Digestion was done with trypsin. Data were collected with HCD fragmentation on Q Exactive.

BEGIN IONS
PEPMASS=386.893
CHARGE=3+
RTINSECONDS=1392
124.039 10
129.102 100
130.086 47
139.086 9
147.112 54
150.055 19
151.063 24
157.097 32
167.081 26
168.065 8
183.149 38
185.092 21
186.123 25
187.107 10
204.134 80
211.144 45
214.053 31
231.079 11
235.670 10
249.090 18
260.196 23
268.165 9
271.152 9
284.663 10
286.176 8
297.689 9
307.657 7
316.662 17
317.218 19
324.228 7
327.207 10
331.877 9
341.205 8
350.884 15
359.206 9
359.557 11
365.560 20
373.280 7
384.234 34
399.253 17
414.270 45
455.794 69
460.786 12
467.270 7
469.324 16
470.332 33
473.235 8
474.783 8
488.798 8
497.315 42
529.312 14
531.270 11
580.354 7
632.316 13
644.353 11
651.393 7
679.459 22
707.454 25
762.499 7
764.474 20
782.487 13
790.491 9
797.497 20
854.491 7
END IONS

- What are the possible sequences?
  TM(ox)LNRIPLGK (99%)

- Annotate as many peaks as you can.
  y1-H2O 129.102; y1-NH3 130.086; y1 147.112; b2-CH4SO 185.092; y2-H2O 186.123; y2-NH3 187.107; y2 204.134; b2-H2O 231.079; b2 249.090; internal PLG 268.165; b5-H2O 2+ 307.657; b5 2+ 316.662; y3 317.218; internal IPL 324.228; p-CH4SO 3+ 365.560; internal LNR 384.234; y7 2+ 399.253; y4 414.270; y8 2+ 455.794; y9-CH4SO 2+ 497.315; y9 2+ 529.312; internal M(ox)LNR 531.270; b5 632.316; y7 797.497

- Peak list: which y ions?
  y1, y2, y3, y4, y7, y8 and y9.

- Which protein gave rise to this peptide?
  L-xylulose reductase (DCXR, Q7Z4W1), residues 199 to 208.